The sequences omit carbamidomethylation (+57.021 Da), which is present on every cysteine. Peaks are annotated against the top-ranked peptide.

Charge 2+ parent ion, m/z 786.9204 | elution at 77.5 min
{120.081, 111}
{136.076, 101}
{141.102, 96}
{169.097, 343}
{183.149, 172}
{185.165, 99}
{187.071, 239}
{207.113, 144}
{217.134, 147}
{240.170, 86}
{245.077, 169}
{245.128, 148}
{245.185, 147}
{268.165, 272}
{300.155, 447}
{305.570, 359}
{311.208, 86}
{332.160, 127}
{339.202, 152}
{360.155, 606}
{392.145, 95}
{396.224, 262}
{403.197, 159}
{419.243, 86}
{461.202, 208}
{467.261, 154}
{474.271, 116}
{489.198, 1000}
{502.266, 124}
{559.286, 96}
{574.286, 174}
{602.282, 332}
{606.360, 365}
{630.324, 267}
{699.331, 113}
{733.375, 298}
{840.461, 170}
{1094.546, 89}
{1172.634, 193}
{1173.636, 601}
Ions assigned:
ion	m/z
y(2) +IL	245.185
y(6)	733.375
b(3) +AYP	332.160
b(4) +A	403.197
b(5) +V	502.266
b(6) +G	559.286
b(7) +A	630.324
b(9) +PI	840.461
a(2)	207.113
a(5)	474.271
F immonium	120.081
Y immonium	136.076
Top hit: AYPAVGAPIPFDEIL (99%)
Molecular formula: C76H113N15O21
Theoretical neutral mass: 1571.8235 Da
Bonds covered: 7 of 14
Protein match: Collagen alpha-1(X) chain (Col10a1, Q05306)
Peptide ends: one end was not made by the enzyme
Stretches of unproven order: A1-P3, P8-I9, P10-E13

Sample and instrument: The sample under study is from Mus musculus. Experimental condition: treatment: pulsed SILAC heavy lysine diet. Proteolysis: trypsin. Ion dissociation was performed by HCD.